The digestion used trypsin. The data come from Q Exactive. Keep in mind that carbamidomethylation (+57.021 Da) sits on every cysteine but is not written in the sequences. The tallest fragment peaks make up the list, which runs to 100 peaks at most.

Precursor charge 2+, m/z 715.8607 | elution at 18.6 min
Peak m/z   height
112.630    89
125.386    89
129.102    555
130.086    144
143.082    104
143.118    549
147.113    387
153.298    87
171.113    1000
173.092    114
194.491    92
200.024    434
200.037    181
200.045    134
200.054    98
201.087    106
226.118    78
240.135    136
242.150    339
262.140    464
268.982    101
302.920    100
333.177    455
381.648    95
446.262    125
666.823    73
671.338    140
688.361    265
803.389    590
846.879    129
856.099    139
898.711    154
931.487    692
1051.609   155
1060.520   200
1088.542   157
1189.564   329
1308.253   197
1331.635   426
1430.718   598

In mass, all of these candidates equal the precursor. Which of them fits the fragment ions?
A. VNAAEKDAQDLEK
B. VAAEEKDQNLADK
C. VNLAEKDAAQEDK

B fits best.

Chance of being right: 0.99
Interpreted peaks: y1-H2O at 129.102, y1-NH3 at 130.086, AA internal at 143.082, a2 at 143.118, y1 at 147.113, b2 at 171.113, AE-CO internal at 173.092, AE internal at 201.087, b3 at 242.150, y2 at 262.140, y3 at 333.177, y4 at 446.262, y6-NH3 at 671.338, y6 at 688.361, y7 at 803.389, y8 at 931.487, y9 at 1060.520, y10 at 1189.564, y12 at 1331.635, prec at 1430.718